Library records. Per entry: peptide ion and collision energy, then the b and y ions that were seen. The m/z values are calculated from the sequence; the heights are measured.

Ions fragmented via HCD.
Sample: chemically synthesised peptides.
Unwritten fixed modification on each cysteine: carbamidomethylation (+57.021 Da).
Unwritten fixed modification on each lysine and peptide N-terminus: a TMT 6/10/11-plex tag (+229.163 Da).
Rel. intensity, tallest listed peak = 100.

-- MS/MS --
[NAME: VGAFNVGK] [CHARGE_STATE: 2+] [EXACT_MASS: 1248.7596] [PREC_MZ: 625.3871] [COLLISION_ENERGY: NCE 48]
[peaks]
mass=329.2386;height=71 (b1)
mass=376.2757;height=41 (y1)
mass=386.2601;height=100 (b2)
mass=433.2972;height=89 (y2)
mass=457.2972;height=99 (b3)
mass=532.3656;height=36 (y3)
mass=604.3656;height=50 (b4)
mass=646.4086;height=22 (y4)
mass=718.4086;height=84 (b5)
mass=793.4769;height=13 (y5)
mass=817.4769;height=7 (b6)
mass=864.5141;height=5 (y6)
mass=874.4984;height=4 (b7)
mass=921.5355;height=14 (y7)

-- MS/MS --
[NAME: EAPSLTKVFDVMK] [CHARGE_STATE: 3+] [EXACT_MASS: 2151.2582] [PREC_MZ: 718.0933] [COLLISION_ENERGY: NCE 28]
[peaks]
mass=359.2128;height=34 (b1)
mass=376.2757;height=23 (y1)
mass=430.2499;height=33 (b2)
mass=507.3162;height=17 (y2)
mass=527.3027;height=2 (b3)
mass=593.3658;height=28 (b7^2)
mass=606.3846;height=53 (y3)
mass=614.3347;height=4 (b4)
mass=642.9000;height=30 (b8^2)
mass=662.9068;height=7 (y7^2)
mass=713.4306;height=10 (y8^2)
mass=716.4342;height=16 (b9^2)
mass=721.4116;height=16 (y4)
mass=727.4188;height=7 (b5)
mass=769.9727;height=5 (y9^2)
mass=773.9477;height=100 (b10^2)
mass=813.4886;height=4 (y10^2)
mass=823.4819;height=15 (b11^2)
mass=828.4664;height=4 (b6)
mass=862.0151;height=56 (y11^2)
mass=868.4800;height=28 (y5)
mass=889.0021;height=13 (b12^2)
mass=897.5336;height=33 (y12^2)
mass=967.5484;height=14 (y6)
mass=1324.8063;height=1 (y7)
mass=1425.8540;height=1 (y8)
mass=1546.8881;height=2 (b10)

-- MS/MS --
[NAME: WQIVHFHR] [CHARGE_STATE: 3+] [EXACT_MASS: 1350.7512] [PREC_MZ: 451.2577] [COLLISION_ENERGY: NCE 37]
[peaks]
mass=175.1190;height=65 (y1)
mass=230.1268;height=2 (y3^2)
mass=298.6562;height=15 (y4^2)
mass=312.1779;height=15 (y2)
mass=348.1904;height=1 (y5^2)
mass=416.2495;height=32 (b1)
mass=447.2634;height=2 (b5^2)
mass=459.2463;height=42 (y3)
mass=544.3081;height=100 (b2)
mass=596.3052;height=48 (y4)
mass=657.3922;height=41 (b3)
mass=695.3736;height=16 (y5)
mass=756.4606;height=17 (b4)
mass=808.4576;height=2 (y6)
mass=936.5162;height=3 (y7)